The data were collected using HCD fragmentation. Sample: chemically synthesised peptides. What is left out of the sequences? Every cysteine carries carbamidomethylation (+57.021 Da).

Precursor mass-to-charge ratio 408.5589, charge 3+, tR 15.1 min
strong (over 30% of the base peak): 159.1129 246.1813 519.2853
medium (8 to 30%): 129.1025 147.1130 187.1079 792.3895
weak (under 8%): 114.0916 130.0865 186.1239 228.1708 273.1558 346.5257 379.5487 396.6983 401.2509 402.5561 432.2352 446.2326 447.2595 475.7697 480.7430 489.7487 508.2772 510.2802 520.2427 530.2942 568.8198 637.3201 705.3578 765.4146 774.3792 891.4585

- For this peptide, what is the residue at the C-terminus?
  Lysine (K).

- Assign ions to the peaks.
  y1	147.11
y2	246.18
y4	508.28
y5	637.32
y6	765.41
y7++	447.26
y8++	475.77
y9++	519.29
y9+++	346.53
y10++	568.82
y10+++	379.55
b2	187.11
b8++	432.24
b9++	489.75
y1-H2O	129.10
y1-NH3	130.09
y2-H2O	228.17
y9-H2O++	510.28
b9-H2O++	480.74
a2	159.11
precursor-H2O+++	402.56
internal GK	186.12
internal SGK	273.16
internal SGKK	401.25
internal KEFD	520.24

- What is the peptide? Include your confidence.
  SVSGKKEFDVK, 99%